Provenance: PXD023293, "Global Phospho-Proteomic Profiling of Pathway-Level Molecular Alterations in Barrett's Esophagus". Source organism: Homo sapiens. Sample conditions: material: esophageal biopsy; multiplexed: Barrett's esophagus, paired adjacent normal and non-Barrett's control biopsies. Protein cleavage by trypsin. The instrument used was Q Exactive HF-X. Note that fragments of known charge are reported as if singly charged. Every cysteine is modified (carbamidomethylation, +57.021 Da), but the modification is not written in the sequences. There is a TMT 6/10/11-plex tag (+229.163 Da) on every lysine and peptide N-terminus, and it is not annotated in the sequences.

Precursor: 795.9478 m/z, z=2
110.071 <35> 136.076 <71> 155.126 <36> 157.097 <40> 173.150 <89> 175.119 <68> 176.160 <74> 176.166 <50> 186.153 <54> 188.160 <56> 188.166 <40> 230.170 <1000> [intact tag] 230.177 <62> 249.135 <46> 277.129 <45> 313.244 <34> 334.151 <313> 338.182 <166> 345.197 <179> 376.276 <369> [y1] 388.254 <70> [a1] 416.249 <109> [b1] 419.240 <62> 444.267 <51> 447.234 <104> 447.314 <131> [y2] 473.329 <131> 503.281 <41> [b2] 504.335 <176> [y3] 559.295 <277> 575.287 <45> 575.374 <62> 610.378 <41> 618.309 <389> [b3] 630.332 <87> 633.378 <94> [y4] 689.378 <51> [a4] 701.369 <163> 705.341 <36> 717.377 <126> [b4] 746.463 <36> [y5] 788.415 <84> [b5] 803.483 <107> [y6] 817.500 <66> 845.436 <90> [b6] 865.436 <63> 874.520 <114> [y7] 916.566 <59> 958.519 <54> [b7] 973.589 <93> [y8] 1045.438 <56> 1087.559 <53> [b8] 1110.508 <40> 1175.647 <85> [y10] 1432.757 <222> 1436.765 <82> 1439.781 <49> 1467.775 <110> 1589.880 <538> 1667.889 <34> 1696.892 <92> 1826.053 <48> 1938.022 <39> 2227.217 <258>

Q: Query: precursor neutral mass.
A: M = (m/z − 1.00728) × 2 = 1589.881 Da.

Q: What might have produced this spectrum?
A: WSDVAGLEGAK - high, 99%

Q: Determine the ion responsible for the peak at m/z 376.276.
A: That's y1 at m/z 376.276, in other words the last residue (K), charge 1+.

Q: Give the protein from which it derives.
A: Vacuolar protein sorting-associated protein 4B (VPS4B, O75351), residues 133 to 143.